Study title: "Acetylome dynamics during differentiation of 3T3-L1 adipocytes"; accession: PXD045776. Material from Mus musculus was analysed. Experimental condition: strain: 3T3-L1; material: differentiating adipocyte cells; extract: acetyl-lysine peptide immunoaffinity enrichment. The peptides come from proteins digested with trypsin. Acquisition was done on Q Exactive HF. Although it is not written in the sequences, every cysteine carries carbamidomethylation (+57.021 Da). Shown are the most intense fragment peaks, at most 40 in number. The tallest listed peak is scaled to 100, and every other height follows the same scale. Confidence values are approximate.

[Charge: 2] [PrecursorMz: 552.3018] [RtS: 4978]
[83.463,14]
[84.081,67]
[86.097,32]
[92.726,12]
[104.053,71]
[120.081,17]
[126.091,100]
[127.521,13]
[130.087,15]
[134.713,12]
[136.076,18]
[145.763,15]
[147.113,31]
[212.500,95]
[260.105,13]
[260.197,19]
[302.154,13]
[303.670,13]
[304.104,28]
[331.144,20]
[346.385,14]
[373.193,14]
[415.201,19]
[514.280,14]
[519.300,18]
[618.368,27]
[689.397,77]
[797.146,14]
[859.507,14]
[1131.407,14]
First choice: [Acetyl]-AMK[Acetyl]AVCVLK
ID confidence: 99%
Could also be: -
Modifications: acetylation on the N-terminus and acetylation on K3
Theoretical neutral mass: 1102.5879 Da
Intensity explained: 62%
Backbone bonds with an ion: 6 of 8
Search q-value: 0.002
Organism: Mus musculus
Neutral mass: 1102.589 Da
Order not shown by the fragments: A1-M2, C6-V7
Fragment assignments: 126.091 immonium K(ac)-NH3; 689.397 y6; 104.053 immonium M; 84.081 immonium K-NH3; 86.097 immonium L/I; 147.113 y1; 618.368 y5; 331.144 internal-AVC; 260.197 y2; 415.201 b3; 519.300 y4; 130.087 y1-NH3; 859.507 y7; 373.193 internal-MK[Acetyl]A